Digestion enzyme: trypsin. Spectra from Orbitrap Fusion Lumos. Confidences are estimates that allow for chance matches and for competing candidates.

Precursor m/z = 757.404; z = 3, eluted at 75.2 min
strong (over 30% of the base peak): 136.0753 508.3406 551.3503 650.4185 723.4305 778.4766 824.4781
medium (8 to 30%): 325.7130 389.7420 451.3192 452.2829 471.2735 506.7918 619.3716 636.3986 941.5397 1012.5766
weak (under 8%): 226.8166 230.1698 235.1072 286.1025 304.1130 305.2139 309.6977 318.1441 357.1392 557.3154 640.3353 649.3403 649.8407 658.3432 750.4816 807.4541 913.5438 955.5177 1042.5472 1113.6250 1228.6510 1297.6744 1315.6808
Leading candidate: [TMTpro]-FVVQYATDSMTSQGK[TMTpro] (firm)
Calculated monoisotopic mass: 2269.1910 Da
Explained intensity: 84%
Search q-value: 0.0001
Measured neutral mass: 2269.190 Da
Residues whose order the peaks leave open: none
Peak identities:
136.08  immonium Y
235.11  int YA
286.10  int TDS-H2O
304.11  int TDS
305.21  tag ion
451.32  y1
452.28  b1
508.34  y2
551.35  b2
619.37  y3-NH3
636.40  y3
650.42  b3
723.43  y4
750.48  a4
778.48  b4
807.45  y5-NH3
824.48  y5
913.54  a5
941.54  b5
955.52  y6
1012.58  b6
1042.55  y7
1113.63  b7
1228.65  b8
1297.67  b9-H2O
1315.68  b9